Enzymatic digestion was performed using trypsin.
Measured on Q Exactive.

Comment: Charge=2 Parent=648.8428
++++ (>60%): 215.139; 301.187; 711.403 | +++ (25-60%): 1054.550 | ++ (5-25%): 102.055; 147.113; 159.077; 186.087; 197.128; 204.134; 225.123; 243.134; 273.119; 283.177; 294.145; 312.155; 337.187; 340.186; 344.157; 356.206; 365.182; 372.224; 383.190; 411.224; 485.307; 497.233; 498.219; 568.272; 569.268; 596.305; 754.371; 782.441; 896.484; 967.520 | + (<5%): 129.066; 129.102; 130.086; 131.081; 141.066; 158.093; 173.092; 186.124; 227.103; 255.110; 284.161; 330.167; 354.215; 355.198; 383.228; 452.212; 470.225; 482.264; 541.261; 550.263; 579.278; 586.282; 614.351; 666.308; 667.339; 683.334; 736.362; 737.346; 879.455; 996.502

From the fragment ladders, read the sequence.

The precursor ion (m/z 648.8428, charge 2+) has a neutral mass of 1295.671 Da.

The y series goes from the C-terminus, and its starting value is water plus a proton (19.018):
y1 147.113: +128.095 = K
y2 204.134: +57.021 = G
y3 301.187: +97.053 = P
y4 372.224: +71.037 = A
y5 485.307: +113.083 = L/I
y6 614.351: +129.044 = E
y7 711.403: +97.052 = P
y8 782.441: +71.038 = A
y9 896.484: +114.043 = N
y10 967.520: +71.036 = A
y11 1054.550: +87.030 = S
From the last y ion to the whole peptide (MH+): 242.13 = perhaps E + L/I, or K + N (order unknown)

b series from the N-terminal end, starting value H+ (1.007):
b2 243.134: +242.127 = perhaps E + L/I, or K + N (order unknown)
b3 330.167: +87.033 = S
b? 586.282: +256.115 = possibly Q + Q
b? 683.334: +97.052 = P
b? 996.502: +313.168 = a gap, left open
From the last b ion to the whole peptide (MH+ - H2O): 282.17 = a gap, left open

Result: [242.127]SANAPELAPGK, incomplete where a mass is shown. I and L are not distinguished.

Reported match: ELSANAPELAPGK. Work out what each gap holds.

242.127 = EL (calculated 242.127)
Its calculated mass is 1295.672 Da, and the precursor gives 1295.671.

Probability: 99%
Fragment matches: a1 (102.055) | y1-H2O (129.102) | y1-NH3 (130.086) | internal-SA-CO (131.081) | internal-SA-H2O (141.066) | y1 (147.113) | internal-AN-CO (158.093) | internal-SA (159.077) | internal-AN (186.087) | y2-H2O (186.124) | y2 (204.134) | a2 (215.139) | b2-H2O (225.123) | internal-PE (227.103) | b2 (243.134) | internal-SAN-H2O (255.110) | internal-SAN (273.119) | y3-H2O (283.177) | y3-NH3 (284.161) | y3 (301.187) | b3-H2O (312.155) | b3 (330.167) | internal-PEL (340.186) | internal-SANA (344.157) | y4-H2O (354.215) | y4-NH3 (355.198) | y7++ (356.206) | y4 (372.224) | b4-H2O (383.190) | internal-APEL (411.224) | y5 (485.307) | b5-H2O (497.233) | b5-NH3 (498.219) | b6-H2O (568.272) | b6 (586.282) | y6 (614.351) | b7-NH3 (666.308) | b7 (683.334) | y7 (711.403) | y8 (782.441) | y9-NH3 (879.455) | y9 (896.484) | y10 (967.520) | b10 (996.502) | y11 (1054.550)